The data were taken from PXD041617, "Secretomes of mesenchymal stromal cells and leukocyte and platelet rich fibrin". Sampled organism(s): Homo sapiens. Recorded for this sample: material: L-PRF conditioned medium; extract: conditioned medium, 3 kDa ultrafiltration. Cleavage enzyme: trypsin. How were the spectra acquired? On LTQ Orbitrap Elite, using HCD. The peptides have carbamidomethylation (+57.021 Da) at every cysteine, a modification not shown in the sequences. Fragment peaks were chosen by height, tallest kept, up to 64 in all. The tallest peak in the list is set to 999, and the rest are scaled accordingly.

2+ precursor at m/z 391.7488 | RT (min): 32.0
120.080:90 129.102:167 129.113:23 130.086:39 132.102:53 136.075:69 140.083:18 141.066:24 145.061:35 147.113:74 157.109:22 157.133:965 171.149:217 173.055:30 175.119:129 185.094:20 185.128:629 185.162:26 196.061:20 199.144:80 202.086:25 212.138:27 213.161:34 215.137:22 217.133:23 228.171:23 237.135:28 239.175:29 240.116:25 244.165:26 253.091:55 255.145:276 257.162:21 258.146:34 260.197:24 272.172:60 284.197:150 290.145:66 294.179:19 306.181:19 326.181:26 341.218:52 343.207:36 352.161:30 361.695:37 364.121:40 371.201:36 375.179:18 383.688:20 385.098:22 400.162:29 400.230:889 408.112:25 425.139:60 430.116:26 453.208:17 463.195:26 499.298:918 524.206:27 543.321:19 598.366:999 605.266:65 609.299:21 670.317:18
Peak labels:
- 175.119: y1
- 272.172: y2
- 343.207: y3
- 400.230: y4
- 499.298: y5
- 598.366: y6
- 185.128: b2
- 284.197: b3
- 157.109: y1-H2O
- 255.145: y2-NH3
- 326.181: y3-NH3
- 157.133: a2
- 171.149: internal VV-CO
- 199.144: internal VV
- 213.161: internal IV
- 129.113: imm(R)
ID: AIVVGAPR - almost certain, 99%
Molecular formula: C35H63N11O9
Monoisotopic mass: 781.4810 Da
Precursor error: +2.6 ppm
Share of listed intensity explained: 76%
Specificity: one end was not made by the enzyme
Residues whose order the peaks leave open: A1-I2